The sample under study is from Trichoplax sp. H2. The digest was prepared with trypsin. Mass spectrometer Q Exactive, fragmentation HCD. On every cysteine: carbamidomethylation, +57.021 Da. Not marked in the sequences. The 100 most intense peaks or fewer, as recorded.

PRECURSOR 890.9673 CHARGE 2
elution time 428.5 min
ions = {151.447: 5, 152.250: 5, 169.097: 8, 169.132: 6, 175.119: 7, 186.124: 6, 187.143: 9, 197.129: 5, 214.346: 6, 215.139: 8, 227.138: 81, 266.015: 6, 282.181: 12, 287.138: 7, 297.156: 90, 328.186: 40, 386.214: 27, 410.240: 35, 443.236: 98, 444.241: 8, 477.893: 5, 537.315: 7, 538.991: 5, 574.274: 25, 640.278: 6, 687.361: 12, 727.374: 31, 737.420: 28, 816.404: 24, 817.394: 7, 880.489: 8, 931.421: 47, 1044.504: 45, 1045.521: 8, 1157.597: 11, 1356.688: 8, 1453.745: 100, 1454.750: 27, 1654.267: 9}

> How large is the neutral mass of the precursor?
It comes to 1779.920 Da, via (m/z − 1.00728) × 2.

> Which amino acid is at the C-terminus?
Arginine, written R.

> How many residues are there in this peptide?
A total of 16 residues.

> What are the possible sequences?
1. (+42.01)-ALTPAQLLDELMGPNR (99%)

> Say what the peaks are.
[(169.097, "internal PA"), (175.119, "y1"), (187.143, "internal LT-CO"), (197.129, "internal LT-H2O"), (215.139, "internal LT"), (227.138, "b2"), (297.156, "internal PAQ"), (328.186, "b3"), (386.214, "y3"), (410.240, "internal PAQL"), (443.236, "y4"), (444.241, "y4 iso1"), (574.274, "y5"), (687.361, "y6"), (727.374, "y13²⁺"), (737.420, "b7"), (816.404, "y7"), (931.421, "y8"), (1044.504, "y9"), (1157.597, "y10"), (1356.688, "y12"), (1453.745, "y13"), (1454.750, "y13 iso1")]

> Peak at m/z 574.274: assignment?
Peak at m/z 574.274, assigned y5: the last 5 residues (MGPNR), charge 1+.

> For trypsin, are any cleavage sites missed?
There are none.

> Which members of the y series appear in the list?
y1, y3, y4, y5, y6, y7, y8, y9, y10, y12 and y13.